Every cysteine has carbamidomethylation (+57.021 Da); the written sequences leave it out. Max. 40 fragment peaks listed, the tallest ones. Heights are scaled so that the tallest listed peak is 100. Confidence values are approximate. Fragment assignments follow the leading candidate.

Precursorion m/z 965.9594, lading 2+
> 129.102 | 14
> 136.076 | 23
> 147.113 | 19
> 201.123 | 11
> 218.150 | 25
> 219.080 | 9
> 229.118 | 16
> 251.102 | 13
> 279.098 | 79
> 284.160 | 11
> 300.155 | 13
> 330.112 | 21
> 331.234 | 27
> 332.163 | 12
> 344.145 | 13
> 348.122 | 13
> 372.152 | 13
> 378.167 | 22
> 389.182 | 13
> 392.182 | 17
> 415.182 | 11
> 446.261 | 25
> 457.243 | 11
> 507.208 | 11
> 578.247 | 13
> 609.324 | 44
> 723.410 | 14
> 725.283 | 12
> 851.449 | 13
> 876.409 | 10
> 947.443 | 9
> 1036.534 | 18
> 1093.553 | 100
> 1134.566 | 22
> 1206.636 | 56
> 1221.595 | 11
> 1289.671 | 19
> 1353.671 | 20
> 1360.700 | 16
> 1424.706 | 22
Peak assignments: 129.102: y1-H2O; 136.076: Y immonium; 147.113: y1; 201.123: y2-NH3; 218.150: y2; 219.080: internal-AM(+15.99); 229.118: internal-VE; 251.102: a2; 279.098: b2; 300.155: internal-VEA; 330.112: internal-EAM(+15.99)-H2O; 331.234: y3; 332.163: internal-AM(+15.99)L; 344.145: internal-DVE; 348.122: internal-EAM(+15.99); 372.152: internal-GANE; 378.167: b3; 392.182: internal-IYD; 415.182: internal-DVEA; 446.261: y4; 507.208: b4; 578.247: b5; 609.324: y5; 725.283: b6; 851.449: y7; 1036.534: y9; 1093.553: y10; 1206.636: y11; 1289.671: y12-CH4SO; 1353.671: y12; 1424.706: y13
Ranked matches:
  YDVEAM(+15.99)LGANEIYDLAK	very high
Mass error: +0.6 ppm | Share of listed intensity explained: 86% | Bonds covered: 13 of 16 | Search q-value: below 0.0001 | Observed mass: 1929.904 Da

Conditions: This sample is of Prevotella intermedia ATCC 25611 = DSM 20706 origin. Experimental condition: strain: ATCC 25611. Digested with trypsin. The mass spectrometer was Orbitrap Fusion Lumos.